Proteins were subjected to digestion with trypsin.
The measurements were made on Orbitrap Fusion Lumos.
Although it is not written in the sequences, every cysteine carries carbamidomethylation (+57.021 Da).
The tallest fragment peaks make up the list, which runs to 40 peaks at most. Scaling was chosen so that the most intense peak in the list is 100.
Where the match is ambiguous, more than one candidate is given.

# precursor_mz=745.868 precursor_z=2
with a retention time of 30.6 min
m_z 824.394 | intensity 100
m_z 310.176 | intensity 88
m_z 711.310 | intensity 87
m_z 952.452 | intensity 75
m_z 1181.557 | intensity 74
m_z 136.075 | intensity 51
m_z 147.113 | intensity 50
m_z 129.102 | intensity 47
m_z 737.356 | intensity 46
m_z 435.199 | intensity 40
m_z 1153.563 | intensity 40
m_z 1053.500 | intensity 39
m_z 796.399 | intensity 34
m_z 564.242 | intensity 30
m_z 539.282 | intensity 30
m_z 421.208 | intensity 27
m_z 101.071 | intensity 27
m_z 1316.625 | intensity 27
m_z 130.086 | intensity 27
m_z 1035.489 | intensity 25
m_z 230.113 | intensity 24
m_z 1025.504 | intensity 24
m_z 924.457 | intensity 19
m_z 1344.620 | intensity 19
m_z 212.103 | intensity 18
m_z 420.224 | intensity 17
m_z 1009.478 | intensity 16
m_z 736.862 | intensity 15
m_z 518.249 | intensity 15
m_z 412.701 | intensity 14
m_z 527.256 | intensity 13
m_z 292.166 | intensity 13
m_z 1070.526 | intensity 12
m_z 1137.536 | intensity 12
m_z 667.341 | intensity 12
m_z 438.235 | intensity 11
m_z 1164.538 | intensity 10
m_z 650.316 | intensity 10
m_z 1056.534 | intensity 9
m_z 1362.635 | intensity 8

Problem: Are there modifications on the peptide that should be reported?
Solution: No.

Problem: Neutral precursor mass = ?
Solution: 1489.721 Da; that is (m/z − 1.00728) times 2.

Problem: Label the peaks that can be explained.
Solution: 101.071: imm. Q, 129.102: y1-H2O, 130.086: y1-NH3, 136.075: imm. Y, 147.113: y1, 212.103: internal QT-H2O, 230.113: internal QT, 292.166: y2-H2O, 310.176: y2, 412.701: b6^2, 420.224: y3-H2O, 421.208: y3-NH3, 435.199: b3, 438.235: y3, 518.249: b8-H2O^2, 527.256: b8^2, 539.282: y4, 564.242: b4, 650.316: y5-NH3, 667.341: y5, 711.310: b5, 736.862: precursor-H2O^2, 737.356: precursor-NH3^2, 796.399: a6, 824.394: b6, 924.457: a7, 952.452: b7, 1025.504: a8, 1035.489: b8-H2O, 1053.500: b8, 1056.534: y8, 1153.563: y9-H2O, 1164.538: b9-NH3, 1181.557: b9, 1316.625: y10-H2O, 1344.620: b10

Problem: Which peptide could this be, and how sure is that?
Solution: RYDEFIQTQYK (almost certain, 99%)

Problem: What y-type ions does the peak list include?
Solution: y1, y2, y3, y4, y5 and y8.

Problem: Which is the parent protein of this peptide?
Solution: Deoxynucleoside kinase (CTM46_10865, A0A2D3LNC2), residues 159 to 169; number of other genes with the same peptide: 2.